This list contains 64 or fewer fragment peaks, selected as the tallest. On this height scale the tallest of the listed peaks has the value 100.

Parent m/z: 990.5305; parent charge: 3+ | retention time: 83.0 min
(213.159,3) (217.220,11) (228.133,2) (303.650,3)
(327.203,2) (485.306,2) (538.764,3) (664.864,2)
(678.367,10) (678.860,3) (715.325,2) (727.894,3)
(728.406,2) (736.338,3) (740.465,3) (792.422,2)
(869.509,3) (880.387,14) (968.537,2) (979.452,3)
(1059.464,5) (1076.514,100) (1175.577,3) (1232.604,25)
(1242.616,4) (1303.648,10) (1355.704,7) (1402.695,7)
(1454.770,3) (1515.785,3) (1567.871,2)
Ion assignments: [(213.159, "internal LV"), (228.133, "internal NI"), (327.203, "internal NIV"), (538.764, "y11++"), (678.367, "b14++"), (727.894, "b15++"), (736.338, "y7"), (740.465, "b8"), (869.509, "b9"), (880.387, "y9"), (979.452, "y10"), (1076.514, "y11"), (1175.577, "y12"), (1232.604, "y13"), (1242.616, "b13"), (1303.648, "y14"), (1355.704, "b14"), (1402.695, "y15"), (1454.770, "b15"), (1515.785, "y16"), (1567.871, "b16")]
Call: AALKSGLVESGDNIVIVAGVPVGSGGTNTMR
ID confidence: 0.90
Next best: nothing close
Modified residues: none
Formula: C126H217N37O43S
Error: +1.5 ppm
Bonds covered: 13 of 30
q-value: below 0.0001
From protein: Pyruvate kinase (pyk, A0AAX1K3G1)
Location: 465-495
Taxon: Streptococcus mutans
Precursor neutral mass: 2968.570 Da
Order not fixed by the main ion series: A1-V8, S10-N13, G23-S24, G25-R31

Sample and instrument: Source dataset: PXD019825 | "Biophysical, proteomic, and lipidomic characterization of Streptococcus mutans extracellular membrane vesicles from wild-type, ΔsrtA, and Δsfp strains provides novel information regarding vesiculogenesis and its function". The sample comes from Streptococcus mutans serotype C. Recorded for this sample: material: cytoplasmic membrane; medium: Terleckyj defined medium; genotype: sfp deletion. The protease used was trypsin. For these measurements the instrument was Q Exactive HF.